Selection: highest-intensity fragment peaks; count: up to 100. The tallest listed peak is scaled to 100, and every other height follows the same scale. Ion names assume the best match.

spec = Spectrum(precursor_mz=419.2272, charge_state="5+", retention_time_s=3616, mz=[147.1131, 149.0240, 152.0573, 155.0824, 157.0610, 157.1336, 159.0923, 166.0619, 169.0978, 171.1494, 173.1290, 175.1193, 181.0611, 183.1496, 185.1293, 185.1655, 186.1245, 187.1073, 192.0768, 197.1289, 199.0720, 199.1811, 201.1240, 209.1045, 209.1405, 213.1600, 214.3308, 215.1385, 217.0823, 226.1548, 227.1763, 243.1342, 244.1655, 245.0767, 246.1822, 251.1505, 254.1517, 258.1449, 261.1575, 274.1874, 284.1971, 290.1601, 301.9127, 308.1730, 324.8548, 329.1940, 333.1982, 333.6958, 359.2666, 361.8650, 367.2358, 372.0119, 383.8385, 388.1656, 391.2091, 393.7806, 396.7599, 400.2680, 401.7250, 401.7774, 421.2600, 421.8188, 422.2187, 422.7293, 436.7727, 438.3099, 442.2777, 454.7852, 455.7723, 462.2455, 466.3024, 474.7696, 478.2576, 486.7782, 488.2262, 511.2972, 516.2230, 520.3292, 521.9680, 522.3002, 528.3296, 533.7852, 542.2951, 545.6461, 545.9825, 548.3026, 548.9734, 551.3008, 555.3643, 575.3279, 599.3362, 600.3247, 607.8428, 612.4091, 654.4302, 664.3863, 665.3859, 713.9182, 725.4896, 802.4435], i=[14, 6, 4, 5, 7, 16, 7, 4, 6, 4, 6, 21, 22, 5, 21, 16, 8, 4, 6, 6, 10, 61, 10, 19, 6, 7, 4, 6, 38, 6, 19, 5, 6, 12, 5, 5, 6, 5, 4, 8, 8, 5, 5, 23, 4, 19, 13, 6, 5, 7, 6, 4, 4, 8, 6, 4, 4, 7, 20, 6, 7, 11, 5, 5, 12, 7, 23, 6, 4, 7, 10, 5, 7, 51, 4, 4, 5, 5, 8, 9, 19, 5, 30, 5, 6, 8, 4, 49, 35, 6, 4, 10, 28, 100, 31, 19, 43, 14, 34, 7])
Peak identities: 147.1131: y1; 217.0823: a2; 226.1548: y2-H2O; 244.1655: y2; 245.0767: b2; 308.1730: int. VAH; 324.8548: y8³⁺; 333.1982: y5²⁺; 400.2680: y3; 401.7250: y6²⁺; 422.2187: int. NVAH; 486.7782: y8²⁺; 511.2972: y4-NH3; 521.9680: y13³⁺; 522.3002: y13³⁺ isotope; 528.3296: y4; 542.2951: y9-H2O²⁺; 545.6461: y14³⁺; 545.9825: y14³⁺ isotope; 551.3008: y9²⁺; 607.8428: y10²⁺; 664.3863: y11²⁺; 665.3859: y5; 713.9182: y12²⁺; 802.4435: y6
Best match: DENVAHVLLEGLHHQRPK (0.99)
Mods: none
Chemical formula: C91H146N30O27
Calculated monoisotopic mass: 2091.0974 Da
Matched intensity: 35%
Bond coverage: 14 of 17
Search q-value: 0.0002
From protein: Integrin alpha-4 (ITGA4, P13612)
Position in protein: 956-973
Stretches of unproven order: D1-E2, N3-V4, G11-L12
Probably mixed in: LLGPVLVK, charge 2, m/z 419.79; its peaks: 227.1763: b2; 246.1822: y2; 284.1971: b3; 359.2666: y3; 612.4091: y6; 725.4896: y7

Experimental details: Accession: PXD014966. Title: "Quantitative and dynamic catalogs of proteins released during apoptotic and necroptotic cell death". Taxonomy: Homo sapiens. The sample: time: 1 h; method: label-free. For digestion, trypsin was used. Fragmentation by HCD.